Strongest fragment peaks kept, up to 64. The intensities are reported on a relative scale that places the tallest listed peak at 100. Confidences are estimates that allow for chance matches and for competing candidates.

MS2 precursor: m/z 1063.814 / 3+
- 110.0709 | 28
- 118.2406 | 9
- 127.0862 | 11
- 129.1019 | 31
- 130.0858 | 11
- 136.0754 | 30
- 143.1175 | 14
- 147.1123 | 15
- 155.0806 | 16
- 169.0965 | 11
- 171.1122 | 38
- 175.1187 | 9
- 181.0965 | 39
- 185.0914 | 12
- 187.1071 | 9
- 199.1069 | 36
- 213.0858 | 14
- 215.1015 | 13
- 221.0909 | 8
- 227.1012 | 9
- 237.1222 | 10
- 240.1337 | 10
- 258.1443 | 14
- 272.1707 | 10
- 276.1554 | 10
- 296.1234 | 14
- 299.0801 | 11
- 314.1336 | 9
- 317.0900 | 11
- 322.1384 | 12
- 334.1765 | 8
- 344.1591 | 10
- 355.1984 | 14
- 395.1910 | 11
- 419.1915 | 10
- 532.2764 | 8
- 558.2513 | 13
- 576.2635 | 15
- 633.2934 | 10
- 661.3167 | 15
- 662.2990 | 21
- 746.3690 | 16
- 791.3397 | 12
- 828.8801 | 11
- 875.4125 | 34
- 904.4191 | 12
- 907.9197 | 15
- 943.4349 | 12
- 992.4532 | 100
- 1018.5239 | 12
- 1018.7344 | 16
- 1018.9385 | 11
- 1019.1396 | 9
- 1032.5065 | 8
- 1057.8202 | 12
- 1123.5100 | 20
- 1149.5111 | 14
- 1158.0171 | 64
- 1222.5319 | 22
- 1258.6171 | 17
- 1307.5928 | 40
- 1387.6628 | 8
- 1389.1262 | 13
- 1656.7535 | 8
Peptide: VDPTYGLES(-h2o)SC(cam)IAGTGPDEPEKLEGAEEEK, 80%; alternatively VDPTYGLESS(-h2o)C(cam)IAGTGPDEPEKLEGAEEEK, 5%
The fragments leave the site open.
From protein: SWI/SNF complex subunit SMARCC1 (SMARCC1, Q92922)
Neutral mass: 3188.420 Da
Ions assigned, assuming the first: 127.0862 = int. GP-CO | 129.1019 = y1-H2O | 130.0858 = y1-NH3 | 136.0754 = Imm-Y | 143.1175 = int. GL-CO | 147.1123 = y1 | 155.0806 = int. GP | 171.1122 = int. GL | 181.0965 = int. PT-H2O | 185.0914 = int. DP-CO | 187.1071 = a2 | 199.1069 = int. PT | 213.0858 = int. DP | 215.1015 = b2 | 221.0909 = int. YG | 227.1012 = int. EP | 258.1443 = y2-H2O | 276.1554 = y2 | 296.1234 = int. DPT-H2O | 299.0801 = int. S(-h2o)SC(cam)-H2O | 314.1336 = int. DPT | 317.0900 = int. S(-h2o)SC(cam) | 322.1384 = int. TYG | 334.1765 = int. YGL | 355.1984 = int. PEK | 395.1910 = b4-H2O | 419.1915 = int. PTYG | 532.2764 = int. PTYGL | 558.2513 = b5-H2O | 576.2635 = b5 | 633.2934 = b6 | 661.3167 = int. PTYGLE | 662.2990 = y6 | 746.3690 = b7 | 791.3397 = y7 | 828.8801 = y15^2 | 875.4125 = b8 | 904.4191 = y8 | 907.9197 = y17^2 | 943.4349 = y18^2 | 992.4532 = y28^3 | 1032.5065 = y9 | 1057.8202 = precursor-H2O^3 | 1123.5100 = y21^2 | 1149.5111 = y22-NH3^2 | 1158.0171 = y22^2 | 1222.5319 = y23^2 | 1258.6171 = y11 | 1307.5928 = y25^2 | 1387.6628 = y12 | 1389.1262 = y26^2 | 1656.7535 = y15

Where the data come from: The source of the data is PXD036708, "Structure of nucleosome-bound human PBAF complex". Material from Homo sapiens was analysed. Conditions of this sample: strain: Expi293F; material: purified recombinant PBAF complex bound to acetylated nucleosome; treatment: DSS cross-linking with ADP-BeF3. For digestion, trypsin was used. Which instrument and fragmentation? Q Exactive and HCD.